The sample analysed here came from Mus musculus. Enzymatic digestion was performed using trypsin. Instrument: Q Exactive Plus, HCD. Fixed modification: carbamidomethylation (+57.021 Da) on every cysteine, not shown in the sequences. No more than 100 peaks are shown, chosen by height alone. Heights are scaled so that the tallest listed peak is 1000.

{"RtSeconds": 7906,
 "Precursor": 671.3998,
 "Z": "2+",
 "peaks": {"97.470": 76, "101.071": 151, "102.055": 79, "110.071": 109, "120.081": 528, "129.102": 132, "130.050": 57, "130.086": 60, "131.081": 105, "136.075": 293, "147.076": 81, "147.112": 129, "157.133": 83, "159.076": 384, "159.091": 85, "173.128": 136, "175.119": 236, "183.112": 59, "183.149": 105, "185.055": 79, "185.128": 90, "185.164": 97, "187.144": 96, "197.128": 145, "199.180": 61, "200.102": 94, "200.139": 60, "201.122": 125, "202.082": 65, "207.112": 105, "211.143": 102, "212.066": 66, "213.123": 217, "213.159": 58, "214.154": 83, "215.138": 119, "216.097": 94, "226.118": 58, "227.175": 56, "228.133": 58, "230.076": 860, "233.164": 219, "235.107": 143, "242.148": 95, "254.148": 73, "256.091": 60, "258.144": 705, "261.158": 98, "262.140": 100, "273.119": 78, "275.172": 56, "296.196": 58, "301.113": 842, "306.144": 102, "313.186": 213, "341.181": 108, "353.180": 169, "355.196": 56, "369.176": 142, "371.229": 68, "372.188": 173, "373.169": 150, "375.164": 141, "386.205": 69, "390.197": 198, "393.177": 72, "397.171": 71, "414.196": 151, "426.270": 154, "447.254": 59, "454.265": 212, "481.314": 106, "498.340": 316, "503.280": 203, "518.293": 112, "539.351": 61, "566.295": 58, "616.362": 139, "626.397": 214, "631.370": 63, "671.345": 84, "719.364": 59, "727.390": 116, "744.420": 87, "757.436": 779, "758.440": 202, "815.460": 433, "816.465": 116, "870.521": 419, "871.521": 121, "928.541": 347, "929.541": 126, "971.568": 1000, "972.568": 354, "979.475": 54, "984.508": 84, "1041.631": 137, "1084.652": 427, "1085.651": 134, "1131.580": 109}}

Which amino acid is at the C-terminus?
R (arginine).

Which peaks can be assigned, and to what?
y1 (175.119) | y4 (498.340) | y5 (626.397) | y6 (757.436) | y7 (870.521) | y8 (971.568) | y9 (1084.652) | b2 (159.076) | b3 (258.144) | b4 (371.229) | y4-17 (481.314) | b5-18 (454.265) | a2 (131.081) | immonium Q (101.071) | y6 13C (758.440) | y7 13C (871.521) | y8 13C (972.568) | y9 13C (1085.651)

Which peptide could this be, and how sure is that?
SAVITIMQPILR
P(correct): 99%
Other candidates: none close

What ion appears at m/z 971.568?
The ion observed at m/z 971.568 is y8. It represents the last 8 residues (TIMQPILR), charge 1+.

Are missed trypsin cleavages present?
Missed cleavages: none.